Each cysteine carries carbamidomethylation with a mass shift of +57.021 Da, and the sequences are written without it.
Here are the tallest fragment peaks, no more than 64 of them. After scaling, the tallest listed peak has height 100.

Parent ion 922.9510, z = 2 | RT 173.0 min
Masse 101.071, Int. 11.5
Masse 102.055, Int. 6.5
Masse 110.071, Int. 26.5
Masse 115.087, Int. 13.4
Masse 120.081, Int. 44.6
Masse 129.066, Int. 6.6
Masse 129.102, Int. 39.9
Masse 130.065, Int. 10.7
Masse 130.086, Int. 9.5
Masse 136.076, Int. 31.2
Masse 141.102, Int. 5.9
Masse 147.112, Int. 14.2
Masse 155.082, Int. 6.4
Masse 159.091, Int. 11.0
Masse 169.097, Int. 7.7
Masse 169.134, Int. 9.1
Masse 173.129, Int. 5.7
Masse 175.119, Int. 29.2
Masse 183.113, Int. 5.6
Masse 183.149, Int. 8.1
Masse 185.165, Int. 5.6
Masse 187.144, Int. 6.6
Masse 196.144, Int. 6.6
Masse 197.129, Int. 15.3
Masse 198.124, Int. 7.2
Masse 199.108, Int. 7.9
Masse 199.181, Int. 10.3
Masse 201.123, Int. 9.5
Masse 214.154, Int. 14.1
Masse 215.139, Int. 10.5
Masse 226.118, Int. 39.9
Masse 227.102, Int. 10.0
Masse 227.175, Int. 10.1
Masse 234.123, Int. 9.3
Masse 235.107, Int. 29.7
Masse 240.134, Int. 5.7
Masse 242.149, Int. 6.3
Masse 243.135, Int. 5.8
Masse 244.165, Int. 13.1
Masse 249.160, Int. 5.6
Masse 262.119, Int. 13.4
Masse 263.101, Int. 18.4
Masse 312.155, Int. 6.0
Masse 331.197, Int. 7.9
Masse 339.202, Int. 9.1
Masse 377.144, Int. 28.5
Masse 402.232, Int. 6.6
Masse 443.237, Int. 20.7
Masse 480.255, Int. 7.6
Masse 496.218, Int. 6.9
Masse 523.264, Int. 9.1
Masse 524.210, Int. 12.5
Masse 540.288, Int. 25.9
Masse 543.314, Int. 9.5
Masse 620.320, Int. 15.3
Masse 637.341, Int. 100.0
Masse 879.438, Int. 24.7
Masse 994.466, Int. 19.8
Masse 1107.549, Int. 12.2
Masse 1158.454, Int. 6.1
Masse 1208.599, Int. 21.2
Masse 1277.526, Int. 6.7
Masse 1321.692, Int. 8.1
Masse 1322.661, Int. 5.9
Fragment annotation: {"175.119": "y1 +R", "443.237": "y4 +PGN", "540.288": "y5 +P", "637.341": "y6 +P", "879.438": "y8 +NQ", "994.466": "y9 +N[Deamidated]", "1107.549": "y10 +L", "1208.599": "y11 +T", "1321.692": "y12 +L", "263.101": "b2 +DF", "377.144": "b3 +N", "524.210": "b4 +F", "523.264": "y5-NH3", "620.320": "y6-NH3", "235.107": "a2", "496.218": "a4", "155.082": "int PG", "187.144": "int LT-CO", "197.129": "int LT-H2O", "198.124": "int QP-CO", "215.139": "int LT", "226.118": "int QP", "234.123": "int FN-CO", "262.119": "int FN", "101.071": "imm Q", "120.081": "imm F"}
Best candidate: DFNFLTLN[Deamidated]NQPPPGNR, probability 98%
Precursor error: +1.2 ppm
Matched intensity: 58%
Protein: Interferon-induced GTP-binding protein Mx2 (MX2, P20592)
Location: 62-77
Protein's organism: Homo sapiens
Neutral mass: 1843.887 Da
Stretches of unproven order: D1-F2, N9-Q10, P13-N15

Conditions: The sample is from Homo sapiens. The proteins had been digested by trypsin. The technique used to fragment the peptides was HCD.